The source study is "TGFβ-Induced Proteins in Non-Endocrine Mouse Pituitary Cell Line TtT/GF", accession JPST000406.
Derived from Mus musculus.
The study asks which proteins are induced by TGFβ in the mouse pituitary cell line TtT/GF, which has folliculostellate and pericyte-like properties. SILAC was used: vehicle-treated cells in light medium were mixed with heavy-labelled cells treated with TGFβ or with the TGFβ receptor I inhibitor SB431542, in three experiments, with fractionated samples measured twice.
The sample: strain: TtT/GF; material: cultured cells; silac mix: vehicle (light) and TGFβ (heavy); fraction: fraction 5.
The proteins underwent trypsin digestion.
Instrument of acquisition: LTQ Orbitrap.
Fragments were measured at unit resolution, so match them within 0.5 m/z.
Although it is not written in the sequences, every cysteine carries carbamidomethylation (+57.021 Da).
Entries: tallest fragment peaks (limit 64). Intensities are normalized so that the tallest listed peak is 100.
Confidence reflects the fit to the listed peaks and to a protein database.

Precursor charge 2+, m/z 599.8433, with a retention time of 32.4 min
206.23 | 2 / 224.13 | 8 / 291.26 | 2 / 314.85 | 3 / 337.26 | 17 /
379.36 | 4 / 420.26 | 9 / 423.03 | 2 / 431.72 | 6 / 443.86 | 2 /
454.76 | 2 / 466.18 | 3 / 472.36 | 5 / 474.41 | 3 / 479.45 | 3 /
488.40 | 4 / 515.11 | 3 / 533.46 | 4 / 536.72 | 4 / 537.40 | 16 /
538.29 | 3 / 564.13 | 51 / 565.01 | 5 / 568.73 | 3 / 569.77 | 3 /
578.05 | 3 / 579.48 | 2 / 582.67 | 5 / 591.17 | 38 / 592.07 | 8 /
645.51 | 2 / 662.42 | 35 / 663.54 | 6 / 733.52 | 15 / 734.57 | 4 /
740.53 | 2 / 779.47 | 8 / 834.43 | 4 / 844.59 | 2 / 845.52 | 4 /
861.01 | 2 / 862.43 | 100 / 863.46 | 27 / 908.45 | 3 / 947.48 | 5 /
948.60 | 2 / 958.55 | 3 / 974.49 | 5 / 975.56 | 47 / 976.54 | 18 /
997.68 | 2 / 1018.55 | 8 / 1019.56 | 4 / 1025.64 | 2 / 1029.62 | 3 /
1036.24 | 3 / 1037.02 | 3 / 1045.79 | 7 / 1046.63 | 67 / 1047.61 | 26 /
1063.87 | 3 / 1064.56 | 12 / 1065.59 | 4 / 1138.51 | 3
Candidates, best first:
1) R(+6)QELEAELAK(+6) (firm, 99%)
Modifications: a heavy SILAC label on R1 and a heavy SILAC label on K10
Formula: C38[13C]12H87N15O18
Calculated mass: 1197.6756 Da
Precursor error: -3.0 ppm
Explained intensity: 73%
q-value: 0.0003
Protein match: Plectin (Plec, Q9QXS1)
Position in protein: 1895-1904
Order not shown by the fragments: R1-Q2
Fragment ions: y2-H2O at 206.23; y2 at 224.13; b2 at 291.26; y3 at 337.26; b3 at 420.26; y8²⁺ at 454.76; y4 at 466.18; b4 at 533.46; y5 at 537.40; y5 iso1 at 538.29; precursor-H2O²⁺ at 591.17; b5 at 662.42; b5 iso1 at 663.54; b6 at 733.52; b6 iso1 at 734.57; y7 at 779.47; a7 at 834.43; b7-NH3 at 845.52; b7 at 862.43; b7 iso1 at 863.46; y8 at 908.45; b8-NH3 at 958.55; b8 at 975.56; b8 iso1 at 976.54; y9-H2O or a9 at 1018.55; b9-NH3 at 1029.62; b9 at 1046.63; b9 iso1 at 1047.61